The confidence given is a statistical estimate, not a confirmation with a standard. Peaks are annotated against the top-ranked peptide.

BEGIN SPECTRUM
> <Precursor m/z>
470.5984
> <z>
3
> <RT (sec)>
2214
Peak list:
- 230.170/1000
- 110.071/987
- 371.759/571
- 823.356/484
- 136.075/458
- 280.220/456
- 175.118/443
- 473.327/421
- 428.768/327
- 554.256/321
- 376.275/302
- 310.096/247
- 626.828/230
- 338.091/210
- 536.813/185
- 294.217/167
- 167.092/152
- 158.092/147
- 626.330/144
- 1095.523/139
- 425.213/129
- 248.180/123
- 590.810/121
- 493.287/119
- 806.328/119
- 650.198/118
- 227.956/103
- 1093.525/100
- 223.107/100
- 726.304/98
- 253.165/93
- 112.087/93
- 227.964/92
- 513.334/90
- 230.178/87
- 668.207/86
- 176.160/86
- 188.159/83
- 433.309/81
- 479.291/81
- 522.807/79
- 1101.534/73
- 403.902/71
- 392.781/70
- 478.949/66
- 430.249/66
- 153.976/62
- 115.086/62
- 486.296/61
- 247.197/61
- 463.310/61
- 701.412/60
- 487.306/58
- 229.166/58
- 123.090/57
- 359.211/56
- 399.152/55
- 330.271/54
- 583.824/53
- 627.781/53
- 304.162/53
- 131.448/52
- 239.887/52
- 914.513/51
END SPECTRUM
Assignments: 175.12 y(1); 425.21 y(3); 554.26 y(4); 726.30 y(6); 823.36 y(7); 294.22 b(1)++; 428.77 b(4)++; 493.29 b(5)++; 158.09 y(1)-NH3; 806.33 y(7)-NH3; 399.15 int PGDE; 112.09 R-NH3 immonium; 136.08 Y immonium; 230.17 intact tag
First choice: [+229.1629]-K[+229.1629]PGDESYR
Reliability: confident
Modifications: a TMT 6/10/11-plex tag on the N-terminus and a TMT 6/10/11-plex tag on K1
Backbone bonds with an ion: 5 of 7
Protein match: Membrane-associated protein Hem (Hem, P55162)
Organism: Drosophila melanogaster
Precursor neutral mass: 1408.773 Da
Order taken from the database: G3-D4, S6-Y7

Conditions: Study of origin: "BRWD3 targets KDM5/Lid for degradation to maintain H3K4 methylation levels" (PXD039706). This sample is of Drosophila melanogaster origin. The sample: material: embryos; time: 18-24 h after egg laying; extract: anti-HA immunoprecipitation; mixed conditions: BRWD3-HA IP and Oregon-R control IP, 3 replicates each. The digest was prepared with trypsin. The mass spectrometer used was Orbitrap Fusion, with HCD as the fragmentation method.